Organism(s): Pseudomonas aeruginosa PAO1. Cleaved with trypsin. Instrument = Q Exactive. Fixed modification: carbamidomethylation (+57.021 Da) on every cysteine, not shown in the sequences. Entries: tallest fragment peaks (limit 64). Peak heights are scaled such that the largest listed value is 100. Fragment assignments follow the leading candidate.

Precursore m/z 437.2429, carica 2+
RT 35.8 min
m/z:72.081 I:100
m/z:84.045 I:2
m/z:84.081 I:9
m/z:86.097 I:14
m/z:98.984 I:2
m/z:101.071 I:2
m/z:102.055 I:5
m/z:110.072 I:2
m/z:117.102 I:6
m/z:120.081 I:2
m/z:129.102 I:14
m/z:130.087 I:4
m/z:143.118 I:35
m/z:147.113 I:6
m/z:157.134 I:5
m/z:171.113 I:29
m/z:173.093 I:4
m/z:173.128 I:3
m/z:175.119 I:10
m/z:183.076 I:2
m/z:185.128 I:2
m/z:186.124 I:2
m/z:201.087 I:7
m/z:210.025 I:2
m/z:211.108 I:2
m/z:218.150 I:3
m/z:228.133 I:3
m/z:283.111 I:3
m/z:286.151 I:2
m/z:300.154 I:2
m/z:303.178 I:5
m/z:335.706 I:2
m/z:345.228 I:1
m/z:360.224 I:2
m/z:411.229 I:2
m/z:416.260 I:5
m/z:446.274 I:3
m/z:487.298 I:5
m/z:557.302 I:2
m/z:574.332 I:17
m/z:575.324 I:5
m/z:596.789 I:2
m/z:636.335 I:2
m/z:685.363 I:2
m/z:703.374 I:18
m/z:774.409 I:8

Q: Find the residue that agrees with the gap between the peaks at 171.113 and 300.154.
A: Spacing 129.041 -> glutamate (E), residue mass 129.043.

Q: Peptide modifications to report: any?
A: No.

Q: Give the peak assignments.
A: 175.119 (y1 +R), 303.178 (y2 +Q), 416.260 (y3 +L), 487.298 (y4 +A), 574.332 (y5 +S), 703.374 (y6 +E), 774.409 (y7 +A), 171.113 (b2 +VA), 300.154 (b3 +E), 286.151 (y2-NH3), 557.302 (y5-NH3), 685.363 (y6-H2O), 143.118 (a2), 157.134 (internal AL-CO), 173.093 (internal AE-CO), 183.076 (internal AE-H2O), 185.128 (internal AL), 201.087 (internal AE), 72.081 (immonium V), 84.045 (immonium E-H2O), 86.097 (immonium L/I), 101.071 (immonium Q), 102.055 (immonium E)

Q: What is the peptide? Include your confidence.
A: VAESALQR
Conf.: high
Could also be: -

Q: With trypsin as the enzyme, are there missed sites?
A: None.

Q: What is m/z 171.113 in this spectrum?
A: Assignment for m/z 171.113: b2, i.e. the first 2 residues (VA), charge 1+.

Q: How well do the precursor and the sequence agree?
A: Error -0.4 ppm vs. calculated m/z 437.2431.